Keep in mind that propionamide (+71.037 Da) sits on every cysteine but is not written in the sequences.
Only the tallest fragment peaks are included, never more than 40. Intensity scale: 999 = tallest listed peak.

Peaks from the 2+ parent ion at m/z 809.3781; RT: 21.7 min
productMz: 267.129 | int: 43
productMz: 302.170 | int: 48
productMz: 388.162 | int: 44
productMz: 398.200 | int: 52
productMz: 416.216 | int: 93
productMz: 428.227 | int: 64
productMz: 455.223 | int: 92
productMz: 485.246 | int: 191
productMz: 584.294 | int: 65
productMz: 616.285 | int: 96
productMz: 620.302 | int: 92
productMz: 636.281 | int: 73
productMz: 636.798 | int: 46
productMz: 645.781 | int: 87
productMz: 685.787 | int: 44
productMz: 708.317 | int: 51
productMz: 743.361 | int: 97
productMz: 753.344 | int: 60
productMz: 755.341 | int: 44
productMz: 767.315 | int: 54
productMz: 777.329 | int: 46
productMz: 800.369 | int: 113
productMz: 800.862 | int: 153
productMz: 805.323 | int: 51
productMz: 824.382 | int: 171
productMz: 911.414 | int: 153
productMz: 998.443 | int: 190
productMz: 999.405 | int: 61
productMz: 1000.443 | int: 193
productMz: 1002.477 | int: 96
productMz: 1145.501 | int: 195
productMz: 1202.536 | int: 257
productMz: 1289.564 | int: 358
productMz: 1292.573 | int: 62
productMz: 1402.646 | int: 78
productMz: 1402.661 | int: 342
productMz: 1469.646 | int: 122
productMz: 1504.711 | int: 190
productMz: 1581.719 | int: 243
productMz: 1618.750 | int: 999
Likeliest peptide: NTLSGFSSAHMGSHGK [very strong, 99%]
PTMs: none; Molecular formula: C67H104N22O23S; Mass error: +3.2 ppm; Explained intensity: 46%; Bond coverage: 11 of 15; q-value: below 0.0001; From protein: Myotubularin-related protein 5 (SBF1, O95248); Residues: 1263-1278; Taxon: Homo sapiens; Neutral mass: 1616.742 Da; Order not shown by the fragments: N1-T2, S13-K16
Peak annotations: 302.17 is internal TLS | 398.20 is b4-H2O | 416.22 is b4 | 428.23 is y4 | 455.22 is b5-H2O | 485.25 is y5 | 616.29 is y6 | 620.30 is b6 | 636.28 is y13-H2O++ | 753.34 is y7 | 800.37 is prec-H2O++ | 800.86 is prec-NH3++ | 824.38 is y8 | 911.41 is y9 | 998.44 is y10 | 1145.50 is y11 | 1202.54 is y12 | 1289.56 is y13 | 1402.65 is y14

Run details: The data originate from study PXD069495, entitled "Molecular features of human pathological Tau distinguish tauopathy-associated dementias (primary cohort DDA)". Species: Homo sapiens. enzyme=trypsin. Data were collected on timsTOF Pro.